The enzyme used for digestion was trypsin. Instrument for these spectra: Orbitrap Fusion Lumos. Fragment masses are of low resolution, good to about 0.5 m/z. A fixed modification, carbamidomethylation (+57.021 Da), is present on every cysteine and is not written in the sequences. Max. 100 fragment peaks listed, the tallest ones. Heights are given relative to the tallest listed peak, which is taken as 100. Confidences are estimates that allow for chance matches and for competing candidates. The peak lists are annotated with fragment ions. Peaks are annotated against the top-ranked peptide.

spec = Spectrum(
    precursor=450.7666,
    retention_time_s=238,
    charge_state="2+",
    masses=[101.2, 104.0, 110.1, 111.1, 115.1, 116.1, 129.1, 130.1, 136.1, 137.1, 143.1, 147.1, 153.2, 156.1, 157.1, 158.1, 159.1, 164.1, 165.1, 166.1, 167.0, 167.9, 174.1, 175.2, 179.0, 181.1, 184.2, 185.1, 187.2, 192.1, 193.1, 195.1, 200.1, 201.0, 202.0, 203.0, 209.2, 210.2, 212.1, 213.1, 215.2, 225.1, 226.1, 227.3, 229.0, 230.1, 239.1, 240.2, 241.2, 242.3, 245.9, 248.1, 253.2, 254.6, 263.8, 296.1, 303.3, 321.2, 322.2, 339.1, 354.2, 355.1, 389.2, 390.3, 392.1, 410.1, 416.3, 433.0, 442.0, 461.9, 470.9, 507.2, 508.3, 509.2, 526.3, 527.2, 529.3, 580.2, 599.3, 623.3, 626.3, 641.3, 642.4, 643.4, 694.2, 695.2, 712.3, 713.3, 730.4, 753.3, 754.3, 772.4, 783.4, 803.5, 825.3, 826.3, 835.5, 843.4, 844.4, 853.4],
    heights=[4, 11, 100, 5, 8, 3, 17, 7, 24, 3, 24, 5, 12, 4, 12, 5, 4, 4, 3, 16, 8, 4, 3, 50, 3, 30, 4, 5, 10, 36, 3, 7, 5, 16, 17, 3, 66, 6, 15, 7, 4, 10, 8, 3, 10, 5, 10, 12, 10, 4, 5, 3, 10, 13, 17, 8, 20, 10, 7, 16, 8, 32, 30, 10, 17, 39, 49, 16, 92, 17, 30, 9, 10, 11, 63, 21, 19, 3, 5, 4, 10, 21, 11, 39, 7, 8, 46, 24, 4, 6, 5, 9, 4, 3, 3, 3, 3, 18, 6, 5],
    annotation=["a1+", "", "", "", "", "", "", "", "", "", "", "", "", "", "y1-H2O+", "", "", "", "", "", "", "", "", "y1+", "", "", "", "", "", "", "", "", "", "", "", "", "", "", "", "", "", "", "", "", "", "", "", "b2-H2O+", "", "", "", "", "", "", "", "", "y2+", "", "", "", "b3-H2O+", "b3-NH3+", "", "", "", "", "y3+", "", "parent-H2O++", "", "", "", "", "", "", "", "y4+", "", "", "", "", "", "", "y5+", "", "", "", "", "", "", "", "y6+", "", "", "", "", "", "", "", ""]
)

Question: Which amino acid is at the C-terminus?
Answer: Arginine, symbol R.

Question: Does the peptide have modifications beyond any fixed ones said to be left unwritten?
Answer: No modifications to list.

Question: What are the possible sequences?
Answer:
- QENLLKR [99%]

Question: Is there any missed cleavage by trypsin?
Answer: 1, namely after K6.

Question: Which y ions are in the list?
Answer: y1, y2, y3, y4, y5 and y6.

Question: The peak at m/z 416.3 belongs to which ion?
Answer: The signal at m/z 416.3 corresponds to y3+, namely the last 3 residues (LKR), charge 1+.